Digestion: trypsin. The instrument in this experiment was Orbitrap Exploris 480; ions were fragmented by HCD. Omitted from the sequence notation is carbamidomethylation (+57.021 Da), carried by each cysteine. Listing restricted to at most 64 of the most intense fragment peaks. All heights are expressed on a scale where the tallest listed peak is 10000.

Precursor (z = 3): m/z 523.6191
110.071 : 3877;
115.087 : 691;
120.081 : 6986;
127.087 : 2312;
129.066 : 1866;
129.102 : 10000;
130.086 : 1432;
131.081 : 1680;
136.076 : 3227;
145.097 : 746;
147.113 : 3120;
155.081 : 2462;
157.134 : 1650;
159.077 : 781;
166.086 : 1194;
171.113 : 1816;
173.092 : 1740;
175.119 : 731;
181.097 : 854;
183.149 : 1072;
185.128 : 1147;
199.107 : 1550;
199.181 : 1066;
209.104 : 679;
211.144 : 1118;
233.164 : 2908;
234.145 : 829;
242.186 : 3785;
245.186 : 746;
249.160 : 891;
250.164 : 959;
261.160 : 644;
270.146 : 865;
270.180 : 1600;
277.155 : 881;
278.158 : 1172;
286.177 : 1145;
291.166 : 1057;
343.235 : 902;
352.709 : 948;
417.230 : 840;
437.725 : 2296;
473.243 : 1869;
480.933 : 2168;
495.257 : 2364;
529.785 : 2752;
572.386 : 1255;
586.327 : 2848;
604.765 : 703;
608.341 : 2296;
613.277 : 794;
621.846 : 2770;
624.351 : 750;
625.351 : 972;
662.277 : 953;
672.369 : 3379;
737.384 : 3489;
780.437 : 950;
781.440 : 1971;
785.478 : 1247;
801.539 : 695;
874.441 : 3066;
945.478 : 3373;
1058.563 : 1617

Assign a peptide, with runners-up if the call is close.
AGPTALLAHEIGFGSK
Certainty: very strong, 99%
Alternatives: none

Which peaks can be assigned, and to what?
immonium H at 110.071, immonium F at 120.081, internal-GP-CO at 127.087, b2 at 129.066, y1-H2O at 129.102, y1-NH3 at 130.086, internal-TA-CO at 145.097, y1 at 147.113, internal-GP at 155.081, internal-AL-CO at 157.134, internal-IG at 171.113, internal-TA at 173.092, internal-PT-H2O at 181.097, internal-AL at 185.128, internal-PT at 199.107, internal-AH at 209.104, y2 at 234.145, internal-PTA at 270.146, internal-TAL at 286.177, y3 at 291.166, y8++ at 437.725, y9++ at 473.243, y14+++ at 480.933, y5 at 495.257, y10++ at 529.785, y11++ at 586.327, y6 at 608.341, y12++ at 621.846, y13++ at 672.369, y7 at 737.384, y8 at 874.441, y9 at 945.478, y10 at 1058.563